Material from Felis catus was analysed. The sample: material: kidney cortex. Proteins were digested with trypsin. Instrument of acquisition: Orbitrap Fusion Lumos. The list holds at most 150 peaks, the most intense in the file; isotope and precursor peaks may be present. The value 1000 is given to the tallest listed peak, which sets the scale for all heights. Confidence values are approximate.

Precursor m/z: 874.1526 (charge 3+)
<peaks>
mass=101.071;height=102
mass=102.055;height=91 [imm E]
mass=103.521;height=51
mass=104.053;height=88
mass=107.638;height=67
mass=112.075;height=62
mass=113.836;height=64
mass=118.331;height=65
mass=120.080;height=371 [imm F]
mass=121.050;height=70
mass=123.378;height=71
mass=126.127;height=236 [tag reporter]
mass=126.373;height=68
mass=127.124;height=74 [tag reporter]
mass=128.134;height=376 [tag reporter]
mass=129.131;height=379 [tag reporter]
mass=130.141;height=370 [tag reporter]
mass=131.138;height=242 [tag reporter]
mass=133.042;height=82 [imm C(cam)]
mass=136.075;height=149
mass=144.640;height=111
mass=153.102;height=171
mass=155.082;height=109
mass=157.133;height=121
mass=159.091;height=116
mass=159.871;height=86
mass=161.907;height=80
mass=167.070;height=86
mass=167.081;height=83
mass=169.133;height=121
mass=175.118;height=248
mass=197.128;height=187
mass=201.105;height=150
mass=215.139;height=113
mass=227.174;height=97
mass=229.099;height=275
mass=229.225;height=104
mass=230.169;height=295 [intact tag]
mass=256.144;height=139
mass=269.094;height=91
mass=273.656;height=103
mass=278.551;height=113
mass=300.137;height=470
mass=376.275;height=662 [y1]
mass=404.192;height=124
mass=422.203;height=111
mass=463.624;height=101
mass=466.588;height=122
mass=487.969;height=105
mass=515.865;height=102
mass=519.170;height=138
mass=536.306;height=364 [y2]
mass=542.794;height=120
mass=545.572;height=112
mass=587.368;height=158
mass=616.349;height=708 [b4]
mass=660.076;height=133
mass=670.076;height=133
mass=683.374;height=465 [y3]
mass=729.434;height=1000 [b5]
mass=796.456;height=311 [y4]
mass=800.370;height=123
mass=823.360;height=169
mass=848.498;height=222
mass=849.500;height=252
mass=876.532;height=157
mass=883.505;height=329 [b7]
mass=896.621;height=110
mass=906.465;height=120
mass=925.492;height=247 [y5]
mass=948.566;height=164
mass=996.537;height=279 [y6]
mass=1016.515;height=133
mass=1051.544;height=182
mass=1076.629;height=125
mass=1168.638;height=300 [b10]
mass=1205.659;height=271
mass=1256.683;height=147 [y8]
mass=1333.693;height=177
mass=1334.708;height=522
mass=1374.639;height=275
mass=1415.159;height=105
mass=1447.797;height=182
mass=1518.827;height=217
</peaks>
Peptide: (+229.16)-SLADIPGPSTPVFLAELFC(+57.02)K(+229.16) (0.99)
Modifications: a TMT 6/10/11-plex tag on the N-terminus, carbamidomethylation on C19 and a TMT 6/10/11-plex tag on K20; Calculated mass: 2619.4388 Da; Share of listed intensity explained: 45%; Backbone bonds with an ion: 11 of 19; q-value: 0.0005; Stretches of unproven order: S1-D4, P6-G7, P8-T10, P11-V12, F13-L14